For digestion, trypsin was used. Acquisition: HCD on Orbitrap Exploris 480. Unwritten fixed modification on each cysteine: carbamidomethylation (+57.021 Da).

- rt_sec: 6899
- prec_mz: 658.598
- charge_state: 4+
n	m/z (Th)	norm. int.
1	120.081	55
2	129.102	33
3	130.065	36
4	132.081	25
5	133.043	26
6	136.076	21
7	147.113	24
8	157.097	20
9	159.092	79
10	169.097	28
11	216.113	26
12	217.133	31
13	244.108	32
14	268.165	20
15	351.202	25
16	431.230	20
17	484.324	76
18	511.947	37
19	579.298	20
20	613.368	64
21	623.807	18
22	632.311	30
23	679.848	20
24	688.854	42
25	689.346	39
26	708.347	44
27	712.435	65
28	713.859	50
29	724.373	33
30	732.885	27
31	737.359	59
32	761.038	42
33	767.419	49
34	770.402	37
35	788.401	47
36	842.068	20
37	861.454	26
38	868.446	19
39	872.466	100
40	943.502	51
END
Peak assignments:
y4: 484.32
y5: 613.37
y6: 712.44
y7: 872.47
y8: 943.50
b12(2+): 632.31
b13(2+): 688.85
b14(2+): 724.37
b15(2+): 788.40
b13-H2O(2+): 679.85
a2: 157.10
imm. C(cam): 133.04
Putative peptide: SPNPSLLHLCGSLAQLACVEPVRL (90%)
Chemical formula: C114H191N33O34S2; Monoisotopic mass: 2630.3673 Da; Matched intensity: 38%; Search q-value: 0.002; Neutral mass: 2630.363 Da; Termini: one end was not made by the enzyme; Residues whose order the peaks leave open: S1-S12, P21-L24